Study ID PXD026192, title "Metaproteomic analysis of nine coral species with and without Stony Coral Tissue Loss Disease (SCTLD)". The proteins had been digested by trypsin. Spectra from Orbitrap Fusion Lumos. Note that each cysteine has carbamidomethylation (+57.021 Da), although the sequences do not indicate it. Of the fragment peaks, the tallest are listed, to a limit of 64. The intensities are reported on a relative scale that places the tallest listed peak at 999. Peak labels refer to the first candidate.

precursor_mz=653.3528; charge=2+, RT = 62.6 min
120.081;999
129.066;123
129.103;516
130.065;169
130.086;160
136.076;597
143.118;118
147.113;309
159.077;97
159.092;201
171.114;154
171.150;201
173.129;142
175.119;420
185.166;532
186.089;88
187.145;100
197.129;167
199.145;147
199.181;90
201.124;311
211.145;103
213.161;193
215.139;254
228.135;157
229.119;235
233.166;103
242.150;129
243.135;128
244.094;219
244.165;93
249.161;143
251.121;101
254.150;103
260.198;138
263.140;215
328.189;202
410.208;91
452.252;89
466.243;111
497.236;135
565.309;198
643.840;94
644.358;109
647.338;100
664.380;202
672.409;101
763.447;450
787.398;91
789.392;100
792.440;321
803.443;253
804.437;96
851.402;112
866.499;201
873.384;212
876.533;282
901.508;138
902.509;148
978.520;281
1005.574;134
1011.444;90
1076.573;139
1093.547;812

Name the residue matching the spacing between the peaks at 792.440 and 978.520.
They sit 186.080 apart, and that matches tryptophan (W) (residue mass 186.079).

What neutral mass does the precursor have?
1304.691 Da = 2 × (m/z − 1.00728).

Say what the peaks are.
{"175.119": "y1", "466.243": "y3", "565.309": "y4", "792.440": "y6", "978.520": "y7", "1093.547": "y8", "213.161": "b2", "328.189": "b3", "185.166": "a2", "136.076": "immonium Y", "159.092": "immonium W"}

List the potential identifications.
VIDWNLVYQR [almost certain]

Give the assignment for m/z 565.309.
At m/z 565.309 the ion is y4, which denotes the last 4 residues (VYQR), charge 1+.

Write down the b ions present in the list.
b2 and b3.